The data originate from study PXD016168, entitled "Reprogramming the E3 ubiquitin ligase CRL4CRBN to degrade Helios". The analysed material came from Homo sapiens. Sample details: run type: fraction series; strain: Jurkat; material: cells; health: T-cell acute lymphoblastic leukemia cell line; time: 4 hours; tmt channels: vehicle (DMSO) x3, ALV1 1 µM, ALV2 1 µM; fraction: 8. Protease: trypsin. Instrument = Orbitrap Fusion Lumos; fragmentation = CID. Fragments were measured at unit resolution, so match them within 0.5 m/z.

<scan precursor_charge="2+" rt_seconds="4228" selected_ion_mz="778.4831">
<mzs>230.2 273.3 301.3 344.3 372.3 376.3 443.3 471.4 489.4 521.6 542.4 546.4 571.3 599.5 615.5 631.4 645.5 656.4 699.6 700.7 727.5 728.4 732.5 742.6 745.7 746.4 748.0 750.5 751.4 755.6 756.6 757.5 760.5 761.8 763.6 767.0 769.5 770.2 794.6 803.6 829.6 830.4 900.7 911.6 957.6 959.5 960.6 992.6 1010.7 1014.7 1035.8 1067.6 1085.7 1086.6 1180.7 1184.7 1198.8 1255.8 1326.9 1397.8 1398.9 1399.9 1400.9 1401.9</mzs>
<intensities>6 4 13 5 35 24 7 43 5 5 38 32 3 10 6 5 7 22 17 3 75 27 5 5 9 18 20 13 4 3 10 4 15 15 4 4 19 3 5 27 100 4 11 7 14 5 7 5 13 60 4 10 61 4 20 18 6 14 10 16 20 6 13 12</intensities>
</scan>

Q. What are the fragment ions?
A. y1 +K[TMT6plex] (376.3), y2 +I (489.4), y3 +G (546.4), y4 +V (645.5), y5 +S (732.5), y6 +P (829.6), y7 +A (900.7), y8 +G (957.6), y9 +G (1014.7), y10 +A (1085.7), y11 +V (1184.7), y12 +A (1255.8), b1 +[TMT6plex]-A (301.3), b2 +A (372.3), b3 +V (471.4), b4 +A (542.4), b5 +G (599.5), b6 +G (656.4), b7 +A (727.5), b9 +PS (911.6), b10 +V (1010.7), b11 +G (1067.6), b12 +I (1180.7), b10-18 (992.6), a1 (273.3), a2 (344.3), a3 (443.3), a5 (571.3), precursor-18(2+) (769.5), b7 13C (728.4), y6 13C (830.4), y10 13C (1086.6)

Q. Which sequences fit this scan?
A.
- [TMT6plex]-AAVAGGAPSVGIK[TMT6plex] (prob. 99%)

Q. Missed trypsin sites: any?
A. None present.